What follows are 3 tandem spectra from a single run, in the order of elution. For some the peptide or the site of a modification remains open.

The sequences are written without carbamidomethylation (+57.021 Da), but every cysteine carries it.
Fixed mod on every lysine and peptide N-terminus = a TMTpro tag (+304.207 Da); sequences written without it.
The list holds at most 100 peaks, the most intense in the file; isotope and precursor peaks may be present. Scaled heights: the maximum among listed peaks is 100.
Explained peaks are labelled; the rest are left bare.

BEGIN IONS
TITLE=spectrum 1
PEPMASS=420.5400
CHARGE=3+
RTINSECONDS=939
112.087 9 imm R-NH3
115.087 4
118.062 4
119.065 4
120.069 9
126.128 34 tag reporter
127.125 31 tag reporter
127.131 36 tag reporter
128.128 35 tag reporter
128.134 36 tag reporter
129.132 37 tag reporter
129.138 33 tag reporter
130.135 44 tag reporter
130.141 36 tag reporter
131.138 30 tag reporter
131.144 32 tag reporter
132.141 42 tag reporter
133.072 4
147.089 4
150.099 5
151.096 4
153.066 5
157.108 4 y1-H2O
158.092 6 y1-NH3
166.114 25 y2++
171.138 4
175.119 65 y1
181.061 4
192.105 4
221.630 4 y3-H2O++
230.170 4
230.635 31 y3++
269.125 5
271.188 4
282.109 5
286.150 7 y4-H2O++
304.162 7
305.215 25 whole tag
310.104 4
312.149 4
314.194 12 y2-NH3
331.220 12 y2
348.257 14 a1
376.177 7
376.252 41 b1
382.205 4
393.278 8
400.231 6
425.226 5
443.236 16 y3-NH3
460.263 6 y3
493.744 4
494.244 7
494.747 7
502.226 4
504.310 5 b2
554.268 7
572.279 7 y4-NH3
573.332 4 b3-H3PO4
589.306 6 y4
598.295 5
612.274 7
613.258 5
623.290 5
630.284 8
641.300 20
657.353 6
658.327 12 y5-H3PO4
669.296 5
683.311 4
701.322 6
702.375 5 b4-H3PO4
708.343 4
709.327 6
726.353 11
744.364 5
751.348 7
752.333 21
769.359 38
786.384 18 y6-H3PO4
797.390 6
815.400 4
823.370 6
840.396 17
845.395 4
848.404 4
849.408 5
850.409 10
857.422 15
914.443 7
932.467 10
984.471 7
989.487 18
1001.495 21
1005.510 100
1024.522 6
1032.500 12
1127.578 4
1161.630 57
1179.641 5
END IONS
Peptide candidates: {"AQS(+79.97)EERR": 0.95}
PTMs: phosphorylation on S3 | Source protein: A-kinase anchoring protein 17A (Akap17a, A0AAA9WW07) | Position in protein: 448-454

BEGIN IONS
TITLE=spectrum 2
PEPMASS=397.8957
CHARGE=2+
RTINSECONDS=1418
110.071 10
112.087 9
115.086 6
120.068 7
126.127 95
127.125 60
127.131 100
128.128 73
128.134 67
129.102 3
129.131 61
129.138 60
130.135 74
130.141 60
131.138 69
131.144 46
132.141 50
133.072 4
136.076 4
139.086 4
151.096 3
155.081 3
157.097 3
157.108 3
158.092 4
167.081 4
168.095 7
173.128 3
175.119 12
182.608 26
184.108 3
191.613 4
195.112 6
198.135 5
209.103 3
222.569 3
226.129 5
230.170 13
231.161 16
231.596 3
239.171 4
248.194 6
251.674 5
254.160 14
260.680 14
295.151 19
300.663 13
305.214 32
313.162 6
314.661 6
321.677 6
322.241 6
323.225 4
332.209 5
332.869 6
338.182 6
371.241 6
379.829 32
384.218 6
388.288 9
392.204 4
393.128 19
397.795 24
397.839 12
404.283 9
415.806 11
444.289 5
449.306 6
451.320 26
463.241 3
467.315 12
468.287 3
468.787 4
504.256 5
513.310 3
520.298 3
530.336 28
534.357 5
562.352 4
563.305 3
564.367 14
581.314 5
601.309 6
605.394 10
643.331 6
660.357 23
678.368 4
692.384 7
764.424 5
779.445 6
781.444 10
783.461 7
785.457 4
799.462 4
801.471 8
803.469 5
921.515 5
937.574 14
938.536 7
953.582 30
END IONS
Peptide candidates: unidentified

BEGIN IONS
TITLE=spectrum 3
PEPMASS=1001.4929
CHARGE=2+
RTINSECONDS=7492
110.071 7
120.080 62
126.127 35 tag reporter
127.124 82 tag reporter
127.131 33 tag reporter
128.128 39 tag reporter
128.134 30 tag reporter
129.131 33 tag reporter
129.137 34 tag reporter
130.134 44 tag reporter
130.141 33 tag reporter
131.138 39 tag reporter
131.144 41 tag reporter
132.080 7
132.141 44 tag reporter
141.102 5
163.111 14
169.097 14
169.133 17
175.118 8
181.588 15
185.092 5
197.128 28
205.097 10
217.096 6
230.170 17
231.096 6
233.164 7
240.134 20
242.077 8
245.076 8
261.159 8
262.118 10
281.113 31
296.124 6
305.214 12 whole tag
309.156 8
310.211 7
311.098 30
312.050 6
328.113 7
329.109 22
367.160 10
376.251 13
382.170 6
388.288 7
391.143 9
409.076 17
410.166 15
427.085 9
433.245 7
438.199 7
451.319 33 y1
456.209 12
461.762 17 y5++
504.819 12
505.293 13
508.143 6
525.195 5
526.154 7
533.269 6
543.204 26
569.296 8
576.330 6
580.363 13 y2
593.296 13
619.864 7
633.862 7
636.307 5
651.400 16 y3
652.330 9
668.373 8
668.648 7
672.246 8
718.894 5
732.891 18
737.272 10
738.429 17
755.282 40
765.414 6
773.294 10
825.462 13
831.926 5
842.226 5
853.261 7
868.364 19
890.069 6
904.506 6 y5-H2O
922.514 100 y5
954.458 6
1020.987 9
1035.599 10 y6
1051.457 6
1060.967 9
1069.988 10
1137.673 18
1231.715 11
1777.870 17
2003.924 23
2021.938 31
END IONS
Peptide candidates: {"CMQY(+79.97)LDRAEK": 0.30}

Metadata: The sample was prepared from Mus musculus. Sample details: material: chondrocytes; extract: phosphopeptide enriched (Fe-NTA); fraction: 03. Peptides were generated by digestion with trypsin. Instrument | Orbitrap Fusion Lumos.